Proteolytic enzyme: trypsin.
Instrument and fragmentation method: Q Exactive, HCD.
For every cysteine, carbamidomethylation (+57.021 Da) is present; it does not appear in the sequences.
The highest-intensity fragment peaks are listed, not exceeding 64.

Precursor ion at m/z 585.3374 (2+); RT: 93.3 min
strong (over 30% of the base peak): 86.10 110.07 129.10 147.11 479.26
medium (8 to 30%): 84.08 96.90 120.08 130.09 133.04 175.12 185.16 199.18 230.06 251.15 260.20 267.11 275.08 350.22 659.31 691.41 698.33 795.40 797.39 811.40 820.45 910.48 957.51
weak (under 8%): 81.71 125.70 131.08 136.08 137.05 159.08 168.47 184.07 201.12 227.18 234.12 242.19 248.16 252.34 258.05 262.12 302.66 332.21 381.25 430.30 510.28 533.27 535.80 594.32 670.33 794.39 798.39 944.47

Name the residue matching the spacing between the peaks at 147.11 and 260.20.
The step is 113.09; leucine or isoleucine (L/I) has residue mass 113.08 and matches it.

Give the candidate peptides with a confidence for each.
1. VLHENFGIIK, near certain, 99%

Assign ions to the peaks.
86.10,L/I immonium
110.07,H immonium
147.11,y1
479.26,b4
129.10,y1-H2O
185.16,a2
130.09,y1-NH3
84.08,K-NH3 immonium
260.20,y2
350.22,b3
120.08,F immonium
820.45,y7
797.39,b7
251.15,internal LH
199.18,internal II-CO
957.51,y8
691.41,y6
267.11,internal HE
910.48,b8
535.80,y9^2+
242.19,y2-H2O
430.30,y4
332.21,b3-H2O
227.18,internal II
262.12,internal NF
234.12,internal NF-CO

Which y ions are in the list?
y1, y2, y4, y6, y7, y8 and y9.

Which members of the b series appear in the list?
b3, b4, b7 and b8.

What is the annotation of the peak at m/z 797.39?
Identity of m/z 797.39: b7 - the first 7 residues (VLHENFG), charge 1+.

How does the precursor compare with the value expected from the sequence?
The m/z should be 585.3375 in theory, so the error is -0.2 ppm.